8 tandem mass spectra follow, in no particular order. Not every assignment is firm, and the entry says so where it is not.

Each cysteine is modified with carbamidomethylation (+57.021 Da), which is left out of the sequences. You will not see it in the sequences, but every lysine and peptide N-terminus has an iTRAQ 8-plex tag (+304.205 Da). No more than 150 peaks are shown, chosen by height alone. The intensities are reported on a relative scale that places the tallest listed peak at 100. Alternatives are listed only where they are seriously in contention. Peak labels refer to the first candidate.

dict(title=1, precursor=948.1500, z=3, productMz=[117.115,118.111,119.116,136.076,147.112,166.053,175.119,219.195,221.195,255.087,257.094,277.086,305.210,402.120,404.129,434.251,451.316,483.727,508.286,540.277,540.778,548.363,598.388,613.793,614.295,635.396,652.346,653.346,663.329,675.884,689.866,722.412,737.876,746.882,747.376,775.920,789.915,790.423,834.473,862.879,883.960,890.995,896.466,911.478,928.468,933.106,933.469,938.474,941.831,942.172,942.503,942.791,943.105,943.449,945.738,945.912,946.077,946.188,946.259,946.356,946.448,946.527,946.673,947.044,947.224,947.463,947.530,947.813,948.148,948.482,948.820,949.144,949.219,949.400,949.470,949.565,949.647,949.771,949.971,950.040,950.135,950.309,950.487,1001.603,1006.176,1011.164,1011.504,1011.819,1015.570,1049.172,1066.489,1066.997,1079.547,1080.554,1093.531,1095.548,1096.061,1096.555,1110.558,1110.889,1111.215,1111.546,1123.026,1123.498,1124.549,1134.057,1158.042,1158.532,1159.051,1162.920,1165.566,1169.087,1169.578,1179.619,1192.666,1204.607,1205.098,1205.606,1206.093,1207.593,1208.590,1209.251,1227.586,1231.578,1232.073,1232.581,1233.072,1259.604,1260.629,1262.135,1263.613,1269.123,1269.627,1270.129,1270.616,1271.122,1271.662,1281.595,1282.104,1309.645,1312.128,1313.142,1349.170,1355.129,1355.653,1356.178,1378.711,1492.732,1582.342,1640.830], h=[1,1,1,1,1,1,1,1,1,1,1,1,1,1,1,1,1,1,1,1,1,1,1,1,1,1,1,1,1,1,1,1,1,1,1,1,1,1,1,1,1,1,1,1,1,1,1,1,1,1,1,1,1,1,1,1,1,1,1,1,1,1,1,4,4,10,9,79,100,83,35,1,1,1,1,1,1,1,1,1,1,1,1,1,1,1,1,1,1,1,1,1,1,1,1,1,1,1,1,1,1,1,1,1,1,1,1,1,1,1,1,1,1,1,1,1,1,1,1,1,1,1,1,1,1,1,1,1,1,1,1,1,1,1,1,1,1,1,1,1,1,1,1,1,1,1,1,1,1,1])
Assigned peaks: no ion series assigned
Best hit: no reliable match

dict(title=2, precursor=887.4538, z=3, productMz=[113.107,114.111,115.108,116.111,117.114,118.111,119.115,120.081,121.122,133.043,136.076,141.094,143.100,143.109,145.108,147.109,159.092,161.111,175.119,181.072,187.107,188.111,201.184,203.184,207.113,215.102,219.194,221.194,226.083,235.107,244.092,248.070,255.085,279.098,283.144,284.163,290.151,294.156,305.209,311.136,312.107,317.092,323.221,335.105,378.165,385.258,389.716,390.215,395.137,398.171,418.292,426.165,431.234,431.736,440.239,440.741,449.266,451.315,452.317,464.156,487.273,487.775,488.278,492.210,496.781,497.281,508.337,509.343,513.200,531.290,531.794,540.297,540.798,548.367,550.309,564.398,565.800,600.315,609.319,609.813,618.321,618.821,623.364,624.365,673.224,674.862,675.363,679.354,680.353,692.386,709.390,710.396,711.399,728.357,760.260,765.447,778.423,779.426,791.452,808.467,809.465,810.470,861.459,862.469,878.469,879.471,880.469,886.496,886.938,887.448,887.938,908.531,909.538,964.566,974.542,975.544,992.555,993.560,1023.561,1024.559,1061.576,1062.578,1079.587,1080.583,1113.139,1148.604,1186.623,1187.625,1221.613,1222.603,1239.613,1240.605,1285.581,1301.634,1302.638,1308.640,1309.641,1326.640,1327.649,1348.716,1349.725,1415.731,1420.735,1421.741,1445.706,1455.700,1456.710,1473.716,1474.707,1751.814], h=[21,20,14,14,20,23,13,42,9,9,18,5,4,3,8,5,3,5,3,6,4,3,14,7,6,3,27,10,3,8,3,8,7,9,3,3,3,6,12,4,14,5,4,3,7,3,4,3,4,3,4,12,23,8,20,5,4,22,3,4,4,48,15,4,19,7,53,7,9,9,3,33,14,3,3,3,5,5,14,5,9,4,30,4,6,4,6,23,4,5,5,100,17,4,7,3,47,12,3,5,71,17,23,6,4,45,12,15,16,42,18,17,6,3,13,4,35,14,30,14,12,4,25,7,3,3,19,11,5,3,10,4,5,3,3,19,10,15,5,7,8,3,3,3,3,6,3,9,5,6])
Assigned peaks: 451.315 y1 +K, 508.337 y2 +G, 623.364 y3 +D, 710.396 y4 +S, 809.465 y5 +V, 908.531 y6 +V, 1023.561 y7 +D, 1186.623 y8 +Y, 1420.735 y10 +SF, 449.266 b2 +GS, 550.309 b3 +T, 679.354 b4 +E, 778.423 b5 +V, 879.471 b6 +T, 992.555 b7 +L, 1079.587 b8 +S, 1239.613 b9 +C, 1326.640 b10 +S, 1473.716 b11 +F, 1751.814 b13 +YD, 692.386 y4-H2O, 791.452 y5-H2O, 861.459 b6-H2O, 974.542 b7-H2O, 1061.576 b8-H2O, 1221.613 b9-H2O, 1308.640 b10-H2O, 1455.700 b11-H2O, 964.566 a7, 187.107 int VS, 207.113 int SF-CO, 215.102 int DV, 235.107 int SF, 248.070 int SC, 279.098 int YD, 283.144 int FY-CO, 311.136 int FY, 378.165 int YDV, 395.137 int CSF, 398.171 int SFY, 426.165 int FYD, 513.200 int SFYD, 133.043 imm(C(cam)), 136.076 imm(Y), 113.107 reporter, 114.111 reporter, 115.108 reporter, 116.111 reporter, 117.114 reporter, 118.111 reporter, 119.115 reporter, 121.122 reporter, 452.317 y1 M+1, 509.343 y2 M+1, 624.365 y3 M+1, 680.353 b4 M+1, 711.399 y4 M+1, 779.426 b5 M+1, 810.470 y5 M+1, 862.469 b6-H2O M+1, 880.469 b6 M+1, 909.538 y6 M+1, 975.544 b7-H2O M+1, 993.560 b7 M+1, 1024.559 y7 M+1, 1062.578 b8-H2O M+1, 1080.583 b8 M+1, 1187.625 y8 M+1, 1309.641 b10-H2O M+1, 1327.649 b10 M+1, 1421.741 y10 M+1, 1456.710 b11-H2O M+1, 1474.707 b11 M+1
Best hit: GSTEVTLSCSFYDVVSDGK via the M+1 peak
Certainty: 0.99
Molecular formula: C101[13C]14H183N27[15N]2O40S; Calculated mass: 2658.3308 Da; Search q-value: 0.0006; Residues the ladder does not order: G1-S2

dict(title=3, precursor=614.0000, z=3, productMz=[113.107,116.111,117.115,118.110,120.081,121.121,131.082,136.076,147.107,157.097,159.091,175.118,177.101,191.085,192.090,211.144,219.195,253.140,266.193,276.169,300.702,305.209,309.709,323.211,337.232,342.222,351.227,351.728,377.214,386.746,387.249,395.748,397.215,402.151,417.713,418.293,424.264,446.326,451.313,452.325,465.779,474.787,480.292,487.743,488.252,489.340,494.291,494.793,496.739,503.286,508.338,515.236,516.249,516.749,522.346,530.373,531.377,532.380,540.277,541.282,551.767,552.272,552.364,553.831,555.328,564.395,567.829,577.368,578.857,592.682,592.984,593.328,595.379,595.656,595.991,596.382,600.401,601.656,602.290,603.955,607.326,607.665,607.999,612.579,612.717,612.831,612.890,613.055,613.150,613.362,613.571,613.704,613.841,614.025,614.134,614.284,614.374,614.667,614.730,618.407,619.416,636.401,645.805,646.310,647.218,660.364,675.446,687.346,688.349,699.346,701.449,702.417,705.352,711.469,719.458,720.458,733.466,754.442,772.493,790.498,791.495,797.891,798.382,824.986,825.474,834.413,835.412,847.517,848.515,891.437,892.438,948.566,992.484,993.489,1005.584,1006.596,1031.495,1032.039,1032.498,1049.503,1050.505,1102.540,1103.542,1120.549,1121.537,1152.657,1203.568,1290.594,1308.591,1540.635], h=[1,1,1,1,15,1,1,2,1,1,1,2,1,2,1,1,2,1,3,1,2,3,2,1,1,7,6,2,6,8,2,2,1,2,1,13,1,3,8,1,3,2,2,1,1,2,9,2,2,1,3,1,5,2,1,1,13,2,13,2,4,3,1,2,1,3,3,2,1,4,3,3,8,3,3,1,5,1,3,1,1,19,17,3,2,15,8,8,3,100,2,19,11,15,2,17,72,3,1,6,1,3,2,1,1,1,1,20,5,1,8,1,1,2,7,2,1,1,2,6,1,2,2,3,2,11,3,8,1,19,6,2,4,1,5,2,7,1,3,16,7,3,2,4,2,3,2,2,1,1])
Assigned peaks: 175.118 y1 +R, 276.169 y2 +T, 377.214 y3 +T, 540.277 y4 +Y, 687.346 y5 +F, 834.413 y6 +F, 417.713 y6++, 891.437 y7 +G, 992.484 y8 +T, 496.739 y8++, 1049.503 y9 +G, 1120.549 y10 +A, 418.293 b1 +L, 531.377 b2 +I, 618.407 b3 +S, 719.458 b4 +T, 790.498 b5 +A, 847.517 b6 +G, 948.566 b7 +T, 1005.584 b8 +G, 1152.657 b9 +F, 487.743 y8-H2O++, 1031.495 y9-H2O, 516.249 y9-H2O++, 1102.540 y10-H2O, 551.767 y10-H2O++, 1203.568 y11-H2O, 602.290 y11-H2O++, 1290.594 y12-H2O, 645.805 y12-H2O++, 600.401 b3-H2O, 701.449 b4-H2O, 772.493 b5-H2O, 607.665 parent-H2O+++, 136.076 imm(Y), 113.107 reporter, 116.111 reporter, 117.115 reporter, 118.110 reporter, 121.121 reporter, 516.749 y9-H2O++ M+1, 532.380 b2 M+1, 541.282 y4 M+1, 552.272 y10-H2O++ M+1, 607.999 parent-H2O+++ M+1, 619.416 b3 M+1, 646.310 y12-H2O++ M+1, 688.349 y5 M+1, 720.458 b4 M+1, 791.495 b5 M+1, 835.412 y6 M+1, 848.515 b6 M+1, 892.438 y7 M+1, 993.489 y8 M+1, 1006.596 b8 M+1, 1032.498 y9-H2O M+1, 1050.505 y9 M+1, 1103.542 y10-H2O M+1
Best hit: LISTAGTGFFYTTR via the M+1 peak
Certainty: 0.99
Molecular formula: C78[13C]7H131N20[15N]O24; Calculated mass: 1837.9881 Da; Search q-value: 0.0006; Residues the ladder does not order: none

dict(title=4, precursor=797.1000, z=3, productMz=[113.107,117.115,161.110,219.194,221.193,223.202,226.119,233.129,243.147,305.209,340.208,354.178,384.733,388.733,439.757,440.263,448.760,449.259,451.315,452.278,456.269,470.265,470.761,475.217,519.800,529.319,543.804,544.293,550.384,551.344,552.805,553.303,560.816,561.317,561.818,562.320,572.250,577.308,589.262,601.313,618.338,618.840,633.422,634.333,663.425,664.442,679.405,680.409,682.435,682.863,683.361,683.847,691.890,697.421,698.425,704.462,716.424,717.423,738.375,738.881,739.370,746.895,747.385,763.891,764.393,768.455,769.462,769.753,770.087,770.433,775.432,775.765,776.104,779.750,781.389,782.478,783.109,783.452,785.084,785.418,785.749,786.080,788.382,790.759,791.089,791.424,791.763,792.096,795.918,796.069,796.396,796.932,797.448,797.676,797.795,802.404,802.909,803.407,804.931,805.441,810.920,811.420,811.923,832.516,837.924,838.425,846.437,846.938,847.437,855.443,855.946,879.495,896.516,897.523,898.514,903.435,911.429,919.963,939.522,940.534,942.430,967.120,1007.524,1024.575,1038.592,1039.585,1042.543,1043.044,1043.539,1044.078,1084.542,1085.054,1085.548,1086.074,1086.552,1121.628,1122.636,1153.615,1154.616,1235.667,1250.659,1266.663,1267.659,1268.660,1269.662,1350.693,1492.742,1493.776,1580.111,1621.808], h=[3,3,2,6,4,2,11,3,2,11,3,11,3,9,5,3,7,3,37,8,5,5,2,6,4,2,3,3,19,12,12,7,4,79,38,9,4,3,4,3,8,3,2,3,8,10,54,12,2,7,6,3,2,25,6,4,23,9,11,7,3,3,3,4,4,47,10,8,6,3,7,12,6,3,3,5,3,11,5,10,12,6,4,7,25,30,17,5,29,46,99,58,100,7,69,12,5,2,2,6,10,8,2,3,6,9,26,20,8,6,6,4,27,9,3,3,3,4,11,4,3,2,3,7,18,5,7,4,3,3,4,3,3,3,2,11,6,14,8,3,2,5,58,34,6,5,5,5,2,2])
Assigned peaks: 451.315 y1 +K, 550.384 y2 +V, 697.421 y3 +M[Oxidation], 768.455 y4 +A, 384.733 y4++, 896.516 y5 +Q, 448.760 y5++, 1024.575 y6 +Q, 1121.628 y7 +P, 561.317 y7++, 1235.667 y8 +N, 618.338 y8++, 1350.693 y9 +D, 855.443 y12++ +PYV, 452.278 b1 +F, 551.344 b2 +V, 679.405 b3 +Q, 939.522 b5 +PY, 1038.592 b6 +V, 1153.615 b7 +D, 1267.659 b8 +N, 633.422 y3-CH4SO, 704.462 y4-CH4SO, 832.516 y5-CH4SO, 879.495 y5-NH3, 529.319 y7-CH4SO++, 552.805 y7-NH3++, 846.437 y12-H2O++, 775.432 parent-CH4SO+++, 790.759 parent-H2O+++, 791.089 parent-NH3+++, 226.119 int QP, 354.178 int PQQ, 475.217 int PYVD, 572.250 int PQQAM[Oxidation], 589.262 int PYVDN, 305.209 intact tag, 113.107 reporter, 117.115 reporter, 449.259 y5++ M+1, 553.303 y7-NH3++ M+1, 561.818 y7++ M+1, 562.320 y7++ M+2, 618.840 y8++ M+1, 680.409 b3 M+1, 698.425 y3 M+1, 769.462 y4 M+1, 775.765 parent-CH4SO+++ M+1, 776.104 parent-CH4SO+++ M+2, 791.424 parent-NH3+++ M+1, 791.763 parent-NH3+++ M+2, 792.096 parent-NH3+++ M+3, 846.938 y12-H2O++ M+1, 847.437 y12-H2O++ M+2, 855.946 y12++ M+1, 897.523 y5 M+1, 1122.636 y7 M+1, 1154.616 b7 M+1, 1268.660 b8 M+1, 1269.662 b8 M+2
Best hit: FVQPYVDNPQQAM[Oxidation]VK via the M+1 peak
Certainty: 0.99
Molecular formula: C94[13C]14H170N26[15N]2O30S; Calculated mass: 2387.2769 Da; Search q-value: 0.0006; Residues the ladder does not order: P4-Y5

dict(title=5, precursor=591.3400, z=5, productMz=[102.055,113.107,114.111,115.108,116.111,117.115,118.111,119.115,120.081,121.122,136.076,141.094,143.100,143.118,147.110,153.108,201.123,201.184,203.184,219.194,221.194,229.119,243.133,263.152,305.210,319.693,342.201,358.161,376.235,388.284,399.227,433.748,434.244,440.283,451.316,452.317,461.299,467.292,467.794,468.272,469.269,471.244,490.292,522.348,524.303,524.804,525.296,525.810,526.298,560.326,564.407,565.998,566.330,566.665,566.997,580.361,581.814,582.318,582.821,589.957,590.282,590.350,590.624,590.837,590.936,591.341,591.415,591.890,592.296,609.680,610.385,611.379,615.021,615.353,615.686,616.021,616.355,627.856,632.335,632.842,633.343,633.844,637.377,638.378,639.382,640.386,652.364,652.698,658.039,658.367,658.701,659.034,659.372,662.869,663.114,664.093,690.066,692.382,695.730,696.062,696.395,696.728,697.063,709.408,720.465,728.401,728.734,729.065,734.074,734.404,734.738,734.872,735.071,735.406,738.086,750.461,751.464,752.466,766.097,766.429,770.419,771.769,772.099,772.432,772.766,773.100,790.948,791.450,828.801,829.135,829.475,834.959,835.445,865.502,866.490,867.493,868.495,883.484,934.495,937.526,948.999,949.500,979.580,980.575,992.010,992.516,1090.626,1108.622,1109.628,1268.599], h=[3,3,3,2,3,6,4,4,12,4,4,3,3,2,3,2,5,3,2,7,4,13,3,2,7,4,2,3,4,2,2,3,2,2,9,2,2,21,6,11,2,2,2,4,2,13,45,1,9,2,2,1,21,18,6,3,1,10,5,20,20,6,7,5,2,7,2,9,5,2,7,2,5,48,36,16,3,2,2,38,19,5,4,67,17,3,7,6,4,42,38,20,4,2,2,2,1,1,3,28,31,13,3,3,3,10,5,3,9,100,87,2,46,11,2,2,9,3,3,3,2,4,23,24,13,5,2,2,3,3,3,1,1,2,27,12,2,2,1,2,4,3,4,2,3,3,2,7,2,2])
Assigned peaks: 451.316 y1 +K, 467.292 y6++, 524.804 y7++ +D, 582.318 y8++ +D, 632.842 y9++ +T, 566.330 y10+++ +K, 615.353 y11+++ +F, 658.367 y12+++ +E, 696.062 y13+++ +L, 734.404 y14+++ +D, 772.099 y15+++ +I, 828.801 y17+++ +GL, 468.272 b1 +Y, 525.296 b2 +G, 638.378 b3 +L, 751.464 b4 +I, 866.490 b5 +D, 979.580 b6 +L, 1108.622 b7 +E, 440.283 a1, 610.385 a3, 201.123 int ID-CO, 229.119 int ID, 243.133 int LE, 342.201 int LID, 358.161 int DLE, 471.244 int IDLE, 102.055 imm(E), 136.076 imm(Y), 305.210 intact tag, 113.107 reporter, 114.111 reporter, 115.108 reporter, 116.111 reporter, 117.115 reporter, 118.111 reporter, 119.115 reporter, 121.122 reporter, 452.317 y1 M+1, 467.794 y6++ M+1, 526.298 b2 M+1, 566.665 y10+++ M+1, 566.997 y10+++ M+2, 582.821 y8++ M+1, 615.686 y11+++ M+1, 616.021 y11+++ M+2, 616.355 y11+++ M+3, 633.343 y9++ M+1, 633.844 y9++ M+2, 639.382 b3 M+1, 640.386 b3 M+2, 658.701 y12+++ M+1, 659.034 y12+++ M+2, 659.372 y12+++ M+3, 696.395 y13+++ M+1, 696.728 y13+++ M+2, 697.063 y13+++ M+3, 734.738 y14+++ M+1, 735.071 y14+++ M+2, 735.406 y14+++ M+3, 752.466 b4 M+1, 772.432 y15+++ M+1, 772.766 y15+++ M+2, 773.100 y15+++ M+3, 829.135 y17+++ M+1, 829.475 y17+++ M+2, 867.493 b5 M+1, 868.495 b5 M+2, 980.575 b6 M+1, 1109.628 b7 M+1
Best hit: YGLIDLEFKTDDGRPTAK via the M+1 peak
Certainty: 0.99
Molecular formula: C112[13C]21H215N32[15N]3O39; Calculated mass: 2950.6532 Da; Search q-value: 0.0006; Residues the ladder does not order: G13-A17

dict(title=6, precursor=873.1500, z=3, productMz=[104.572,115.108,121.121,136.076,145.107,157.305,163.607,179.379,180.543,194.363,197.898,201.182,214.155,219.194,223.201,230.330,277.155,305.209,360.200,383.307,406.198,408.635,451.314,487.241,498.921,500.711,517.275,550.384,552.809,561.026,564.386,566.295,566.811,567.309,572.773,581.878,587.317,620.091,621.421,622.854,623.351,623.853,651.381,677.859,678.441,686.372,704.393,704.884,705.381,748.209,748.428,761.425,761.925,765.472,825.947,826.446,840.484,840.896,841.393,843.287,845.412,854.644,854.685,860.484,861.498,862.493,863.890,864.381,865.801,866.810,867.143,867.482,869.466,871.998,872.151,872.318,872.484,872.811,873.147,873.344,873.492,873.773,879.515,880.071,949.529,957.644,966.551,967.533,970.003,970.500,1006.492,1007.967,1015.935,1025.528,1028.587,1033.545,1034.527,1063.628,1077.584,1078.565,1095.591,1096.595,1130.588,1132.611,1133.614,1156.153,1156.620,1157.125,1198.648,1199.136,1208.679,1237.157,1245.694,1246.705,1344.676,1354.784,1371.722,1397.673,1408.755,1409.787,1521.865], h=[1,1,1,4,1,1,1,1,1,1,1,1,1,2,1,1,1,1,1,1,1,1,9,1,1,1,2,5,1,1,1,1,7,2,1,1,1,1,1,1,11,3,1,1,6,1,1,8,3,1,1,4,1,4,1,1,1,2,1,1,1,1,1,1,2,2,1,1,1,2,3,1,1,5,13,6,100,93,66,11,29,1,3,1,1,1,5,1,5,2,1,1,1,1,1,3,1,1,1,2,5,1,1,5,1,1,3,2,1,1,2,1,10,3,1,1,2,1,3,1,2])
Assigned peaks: 451.314 y1 +K, 550.384 y2 +V, 621.421 y3 +A, 678.441 y4 +G, 765.472 y5 +S, 879.515 y6 +N, 966.551 y7 +S, 1095.591 y8 +E, 1208.679 y9 +I, 1371.722 y10 +Y, 686.372 y10++, 861.498 b5, 1033.545 b7 +GD, 1132.611 b8 +V, 1245.694 b9 +I, 1408.755 b10 +Y, 949.529 y7-NH3, 1077.584 y8-H2O, 1078.565 y8-NH3, 677.859 y10-NH3++, 869.466 y14-H2O++, 866.810 parent-H2O+++, 872.811 parent+++, 277.155 int IY, 406.198 int YIE, 136.076 imm(Y), 305.209 intact tag, 115.108 reporter, 121.121 reporter, 867.143 parent-H2O+++ M+1, 867.482 parent-H2O+++ M+2, 873.147 parent+++ M+1, 1096.595 y8 M+1, 1133.614 b8 M+1, 1246.705 b9 M+1
Best hit: ENVTIGDVIYIESNSGAVK via the M+1 peak
Certainty: 0.99
Molecular formula: C101[13C]14H190N28[15N]2O38; Calculated mass: 2615.4268 Da; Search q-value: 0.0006; Residues the ladder does not order: E1-I5, G6-D7

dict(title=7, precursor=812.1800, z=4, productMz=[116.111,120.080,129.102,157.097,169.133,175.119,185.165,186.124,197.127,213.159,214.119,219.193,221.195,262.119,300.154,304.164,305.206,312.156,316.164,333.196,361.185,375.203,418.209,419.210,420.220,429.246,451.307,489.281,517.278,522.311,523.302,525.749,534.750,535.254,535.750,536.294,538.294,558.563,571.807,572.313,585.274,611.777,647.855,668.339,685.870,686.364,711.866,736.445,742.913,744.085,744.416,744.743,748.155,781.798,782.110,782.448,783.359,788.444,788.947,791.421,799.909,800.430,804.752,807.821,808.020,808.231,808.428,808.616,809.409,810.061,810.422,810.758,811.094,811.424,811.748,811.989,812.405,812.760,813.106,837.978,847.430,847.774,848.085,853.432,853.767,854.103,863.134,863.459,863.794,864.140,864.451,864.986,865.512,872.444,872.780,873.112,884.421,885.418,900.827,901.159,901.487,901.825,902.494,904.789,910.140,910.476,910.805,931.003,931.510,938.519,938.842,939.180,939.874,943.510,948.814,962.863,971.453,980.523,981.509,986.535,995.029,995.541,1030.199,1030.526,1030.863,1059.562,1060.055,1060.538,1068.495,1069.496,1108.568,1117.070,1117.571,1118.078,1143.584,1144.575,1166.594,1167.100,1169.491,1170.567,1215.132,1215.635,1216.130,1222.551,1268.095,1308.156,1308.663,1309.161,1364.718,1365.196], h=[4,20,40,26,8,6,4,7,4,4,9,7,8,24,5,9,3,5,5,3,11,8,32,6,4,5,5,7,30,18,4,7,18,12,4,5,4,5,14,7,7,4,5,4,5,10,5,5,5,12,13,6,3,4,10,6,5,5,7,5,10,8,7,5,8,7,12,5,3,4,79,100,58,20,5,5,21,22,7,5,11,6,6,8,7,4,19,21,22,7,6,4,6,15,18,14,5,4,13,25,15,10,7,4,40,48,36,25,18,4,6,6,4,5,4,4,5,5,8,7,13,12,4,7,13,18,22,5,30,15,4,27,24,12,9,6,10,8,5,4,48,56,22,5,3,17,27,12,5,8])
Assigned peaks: 175.119 y1 +R, 522.311 y4 +PIH, 736.445 y6 +TL, 980.523 y8 +DE, 1143.584 y9 +Y, 788.444 y10++ +K, 837.978 y11++ +V, 931.003 y13++ +GE, 995.029 y14++ +Q, 1059.562 y15++ +E, 1117.070 y16++ +D, 1166.594 y17++ +V, 1215.132 y18++ +P, 810.422 y18+++, 853.432 y19+++ +E, 1308.156 y20++ +G, 872.444 y20+++, 1364.718 y21++ +I, 910.140 y21+++, 986.535 y14-NH3++, 1108.568 y16-NH3++, 800.430 b5-NH3, 300.154 int IGE, 312.156 int PVD, 116.111 reporter, 788.947 y10++ M+1, 810.758 y18+++ M+1, 811.094 y18+++ M+2, 811.424 y18+++ M+3, 853.767 y19+++ M+1, 854.103 y19+++ M+2, 872.780 y20+++ M+1, 873.112 y20+++ M+2, 910.476 y21+++ M+1, 910.805 y21+++ M+2, 931.510 y13++ M+1, 1060.055 y15++ M+1, 1117.571 y16++ M+1, 1118.078 y16++ M+2, 1167.100 y17++ M+1, 1215.635 y18++ M+1, 1216.130 y18++ M+2, 1308.663 y20++ M+1, 1309.161 y20++ M+2
Best hit: NVIGEPVDEQGEVKYDETLPIHR
Certainty: 0.99
Molecular formula: C129[13C]14H229N37[15N]2O46; Calculated mass: 3244.7189 Da; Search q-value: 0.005; Residues the ladder does not order: N1-V2, G11-E12, D16-E17, T18-L19, P20-H22

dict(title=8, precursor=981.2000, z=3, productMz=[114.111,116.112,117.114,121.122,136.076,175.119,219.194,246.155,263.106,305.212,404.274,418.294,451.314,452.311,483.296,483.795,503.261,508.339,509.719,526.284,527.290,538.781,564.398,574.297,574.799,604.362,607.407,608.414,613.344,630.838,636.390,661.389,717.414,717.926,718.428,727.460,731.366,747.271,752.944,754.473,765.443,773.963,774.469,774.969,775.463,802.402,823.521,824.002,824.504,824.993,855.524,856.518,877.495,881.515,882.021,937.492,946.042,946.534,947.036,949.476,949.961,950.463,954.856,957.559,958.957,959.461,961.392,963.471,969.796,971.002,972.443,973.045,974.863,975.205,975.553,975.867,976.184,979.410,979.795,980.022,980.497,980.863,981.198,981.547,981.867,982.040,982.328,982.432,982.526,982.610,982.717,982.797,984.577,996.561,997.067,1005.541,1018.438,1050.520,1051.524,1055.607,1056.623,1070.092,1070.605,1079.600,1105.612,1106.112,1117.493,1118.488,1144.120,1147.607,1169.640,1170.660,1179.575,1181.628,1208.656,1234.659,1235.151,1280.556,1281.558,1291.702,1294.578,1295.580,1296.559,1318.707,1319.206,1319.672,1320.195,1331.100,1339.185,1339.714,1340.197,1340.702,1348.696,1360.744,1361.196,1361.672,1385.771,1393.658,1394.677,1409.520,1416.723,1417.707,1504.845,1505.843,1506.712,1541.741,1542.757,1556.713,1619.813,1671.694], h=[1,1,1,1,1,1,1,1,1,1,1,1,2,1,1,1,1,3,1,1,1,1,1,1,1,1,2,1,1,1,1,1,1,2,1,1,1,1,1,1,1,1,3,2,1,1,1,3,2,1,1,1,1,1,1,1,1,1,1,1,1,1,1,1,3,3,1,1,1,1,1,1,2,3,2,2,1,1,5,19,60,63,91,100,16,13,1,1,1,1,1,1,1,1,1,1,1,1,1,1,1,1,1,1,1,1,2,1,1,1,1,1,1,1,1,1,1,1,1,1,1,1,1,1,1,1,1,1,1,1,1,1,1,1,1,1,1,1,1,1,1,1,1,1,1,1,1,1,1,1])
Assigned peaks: 175.119 y1 +R, 246.155 y2 +A, 731.366 y6, 802.402 y7 +A, 949.476 y8 +F, 1050.520 y9 +T, 1179.575 y10 +E, 1294.578 y11 +D, 1393.658 y12 +V, 1619.813 y14 +LL, 483.795 b3++ +NKD, 604.362 b5++ +LQ, 661.389 b6++ +N, 717.926 b7++ +L, 774.469 b8++ +L, 824.002 b9++ +V, 881.515 b10++ +D, 946.042 b11++ +E, 996.561 b12++ +T, 1070.092 b13++ +F, 1105.612 b14++ +A, 1234.659 b16++ +EE, 1339.714 b18-NH3++, 974.863 parent-H2O+++, 980.863 parent+++, 305.212 intact tag, 114.111 reporter, 116.112 reporter, 117.114 reporter, 121.122 reporter, 718.428 b7++ M+1, 774.969 b8++ M+1, 824.504 b9++ M+1, 882.021 b10++ M+1, 975.205 parent-H2O+++ M+1, 981.198 parent+++ M+1, 997.067 b12++ M+1, 1051.524 y9 M+1, 1106.112 b14++ M+1, 1235.151 b16++ M+1, 1295.580 y11 M+1
Best hit: NKDLQNLLVDETFAEEINAR via the M+1 peak
Certainty: 0.99
Molecular formula: C114[13C]14H210N34[15N]2O42; Calculated mass: 2939.5814 Da; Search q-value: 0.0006; Residues the ladder does not order: N1-D3, L4-Q5, I17-N18

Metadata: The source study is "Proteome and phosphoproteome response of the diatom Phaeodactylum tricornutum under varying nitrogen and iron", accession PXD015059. Organism: Phaeodactylum tricornutum. Digest: trypsin. Acquisition was done on LTQ Orbitrap Velos.